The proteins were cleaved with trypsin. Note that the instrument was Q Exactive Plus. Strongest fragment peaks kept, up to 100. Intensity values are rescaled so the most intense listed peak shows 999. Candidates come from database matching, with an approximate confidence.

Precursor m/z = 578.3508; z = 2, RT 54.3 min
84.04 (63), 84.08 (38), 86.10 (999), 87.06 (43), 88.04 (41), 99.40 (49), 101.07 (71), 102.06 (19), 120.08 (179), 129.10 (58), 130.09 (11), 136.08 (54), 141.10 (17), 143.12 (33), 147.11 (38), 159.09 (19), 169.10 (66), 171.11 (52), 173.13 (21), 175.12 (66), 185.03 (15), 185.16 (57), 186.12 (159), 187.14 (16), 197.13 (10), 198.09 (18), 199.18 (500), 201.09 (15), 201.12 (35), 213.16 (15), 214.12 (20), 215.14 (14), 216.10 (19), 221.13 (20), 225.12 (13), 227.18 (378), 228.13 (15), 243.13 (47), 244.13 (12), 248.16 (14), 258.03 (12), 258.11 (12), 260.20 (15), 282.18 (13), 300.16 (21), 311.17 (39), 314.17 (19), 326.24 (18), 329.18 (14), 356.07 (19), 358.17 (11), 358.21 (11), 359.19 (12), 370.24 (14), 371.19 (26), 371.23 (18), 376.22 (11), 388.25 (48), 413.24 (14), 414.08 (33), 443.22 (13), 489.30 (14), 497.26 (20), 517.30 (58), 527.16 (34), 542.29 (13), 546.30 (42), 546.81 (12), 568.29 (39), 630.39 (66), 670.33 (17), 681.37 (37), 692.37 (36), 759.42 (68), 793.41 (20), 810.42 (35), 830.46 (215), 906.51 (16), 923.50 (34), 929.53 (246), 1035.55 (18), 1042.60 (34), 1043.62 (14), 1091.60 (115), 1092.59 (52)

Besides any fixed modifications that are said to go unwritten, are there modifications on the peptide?
Negative.

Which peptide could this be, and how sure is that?
ILVAELEQLK (99%)

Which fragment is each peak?
imm. E-H2O (84.04), imm. K-NH3 (84.08), imm. L/I (86.10), imm. Q (101.07), imm. E (102.06), y1-H2O (129.10), y1-NH3 (130.09), int VA-CO (143.12), y1 (147.11), int VA (171.11), int LV-CO (185.16), a2 (199.18), int AE (201.09), int LV (213.16), int EL-CO (215.14), int EL-H2O (225.12), b2 (227.18), int EL (243.13), int EQ (258.11), y2 (260.20), int VAE (300.16), int AEL (314.17), b3 (326.24), y3-H2O (370.24), int LEQ (371.19), y3-NH3 (371.23), y3 (388.25), int LVAE (413.24), int AELE (443.22), y4 (517.30), y5 (630.39), y6 (759.42), y7 (830.46), y8 (929.53)

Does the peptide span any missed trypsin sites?
Zero.

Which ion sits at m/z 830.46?
m/z: 830.46 | Ion: y7 | Description: the last 7 residues (AELEQLK), charge 1+

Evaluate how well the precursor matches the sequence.
Calculation gives m/z 578.3528, hence an error of -3.5 ppm.